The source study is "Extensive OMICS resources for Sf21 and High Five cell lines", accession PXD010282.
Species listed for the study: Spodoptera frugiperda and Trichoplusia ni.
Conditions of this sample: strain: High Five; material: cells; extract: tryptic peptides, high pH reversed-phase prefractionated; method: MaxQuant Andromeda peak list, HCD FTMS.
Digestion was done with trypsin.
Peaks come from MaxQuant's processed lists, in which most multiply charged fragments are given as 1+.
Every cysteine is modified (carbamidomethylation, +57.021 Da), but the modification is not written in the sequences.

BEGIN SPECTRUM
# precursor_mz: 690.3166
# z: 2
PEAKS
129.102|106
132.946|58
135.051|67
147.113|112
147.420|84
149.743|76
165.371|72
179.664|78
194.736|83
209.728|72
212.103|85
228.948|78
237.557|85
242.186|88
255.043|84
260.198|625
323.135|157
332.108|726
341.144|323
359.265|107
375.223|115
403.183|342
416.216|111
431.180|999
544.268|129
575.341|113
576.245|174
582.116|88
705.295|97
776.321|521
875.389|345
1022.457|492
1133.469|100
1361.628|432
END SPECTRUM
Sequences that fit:
- QTQFVAECGPDK | very high
Share of listed intensity explained: 33% | Protein match: Midasin (LOC113494871, A0A7E5VLK3) | Location: 1654-1665 | Species: Trichoplusia ni | Neutral mass: 1378.619 Da
Interpreted peaks: 129.10 [y1-H2O+]; 147.11 [y1+]; 212.10 [b2-H2O+]; 341.14 [b3-NH3+]; 416.22 [y4+]; 576.25 [y5+]; 705.30 [y6+]; 776.32 [y7+]; 875.39 [y8+]; 1022.46 [y9+]